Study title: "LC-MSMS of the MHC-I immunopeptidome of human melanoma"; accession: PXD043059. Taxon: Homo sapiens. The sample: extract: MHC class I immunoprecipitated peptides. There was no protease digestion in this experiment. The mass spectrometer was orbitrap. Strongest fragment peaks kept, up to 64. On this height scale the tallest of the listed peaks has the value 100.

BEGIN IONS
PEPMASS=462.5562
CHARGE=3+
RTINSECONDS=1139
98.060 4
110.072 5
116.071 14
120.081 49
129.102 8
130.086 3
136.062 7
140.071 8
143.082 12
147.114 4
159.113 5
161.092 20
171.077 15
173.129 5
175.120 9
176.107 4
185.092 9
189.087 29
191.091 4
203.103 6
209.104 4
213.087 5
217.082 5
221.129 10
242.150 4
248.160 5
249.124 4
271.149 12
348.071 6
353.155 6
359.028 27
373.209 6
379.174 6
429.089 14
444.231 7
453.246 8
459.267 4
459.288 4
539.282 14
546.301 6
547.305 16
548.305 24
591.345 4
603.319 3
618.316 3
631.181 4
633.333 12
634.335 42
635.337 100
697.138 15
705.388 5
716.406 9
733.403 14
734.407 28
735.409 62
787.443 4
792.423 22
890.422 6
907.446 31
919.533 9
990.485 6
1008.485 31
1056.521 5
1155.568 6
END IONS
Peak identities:
ion	m/z
y1	147.114
y2	248.160
y5	591.345
y6	705.388
y7	792.423
y8	907.446
y9	1008.485
y10	1155.568
y1-H2O	129.102
y1-NH3	130.086
y2-NH3²⁺	116.071
y8-NH3	890.422
y9-H2O	990.485
b2-H2O	213.087
a2	203.103
F immonium	120.081
Peptide candidates: {"ETFTDSNQSKTK": "firm"}
Mods: none
Monoisotopic mass: 1384.6470 Da
Mass error: -0.2 ppm
Share of listed intensity explained: 24%
Protein: Tyrosine-protein phosphatase non-receptor type 13 (PTPN13, Q12923)
Location: 1294-1305
Precursor neutral mass: 1384.647 Da